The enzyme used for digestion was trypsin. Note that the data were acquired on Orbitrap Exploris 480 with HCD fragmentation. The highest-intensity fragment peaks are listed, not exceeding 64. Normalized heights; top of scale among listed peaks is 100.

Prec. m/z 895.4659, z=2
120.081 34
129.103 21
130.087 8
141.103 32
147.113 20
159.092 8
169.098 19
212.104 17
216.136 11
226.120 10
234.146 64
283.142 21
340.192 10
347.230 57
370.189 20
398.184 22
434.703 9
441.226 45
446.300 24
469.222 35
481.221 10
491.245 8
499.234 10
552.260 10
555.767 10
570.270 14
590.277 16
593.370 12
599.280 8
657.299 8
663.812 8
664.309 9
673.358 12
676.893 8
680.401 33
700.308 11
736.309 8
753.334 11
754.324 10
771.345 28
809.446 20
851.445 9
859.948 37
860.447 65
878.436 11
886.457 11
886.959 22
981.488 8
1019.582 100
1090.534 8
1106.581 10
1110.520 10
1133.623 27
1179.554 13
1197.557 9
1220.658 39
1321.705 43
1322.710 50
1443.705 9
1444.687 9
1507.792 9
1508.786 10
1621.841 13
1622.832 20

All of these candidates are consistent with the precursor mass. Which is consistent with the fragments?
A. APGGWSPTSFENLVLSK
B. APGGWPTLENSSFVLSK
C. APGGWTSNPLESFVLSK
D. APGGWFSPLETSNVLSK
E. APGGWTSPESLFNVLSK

C = APGGWTSNPLESFVLSK. Ion types: b and y; matched: 13 for A, 17 for B, 25 for C, 13 for D and 17 for E.

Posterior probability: 0.99
Peaks accounted for:
147.11	y1
234.15	y2
347.23	y3
446.30	y4
593.37	y5
680.40	y6
809.45	y7
1019.58	y9
1133.62	y10
1220.66	y11
1321.71	y12
1507.79	y13
1621.84	y15
859.95	y16 2+
169.10	b2
226.12	b3
283.14	b4
469.22	b5
570.27	b6
657.30	b7
771.35	b8
981.49	b10
1110.52	b11
1197.56	b12
1443.71	b14
129.10	y1-H2O
130.09	y1-NH3
216.14	y2-H2O
552.26	b6-H2O
753.33	b8-H2O
754.32	b8-NH3
1179.55	b12-H2O
141.10	a2
441.23	a5
886.46	p-H2O 2+
886.96	p-NH3 2+
212.10	int(NP)
398.18	int(PGGW)
499.23	int(PGGWT)
673.36	int(PLESFV)
120.08	imm F
159.09	imm W
860.45	y16 2+ isotope
1322.71	y12 isotope
1508.79	y13 isotope
1622.83	y15 isotope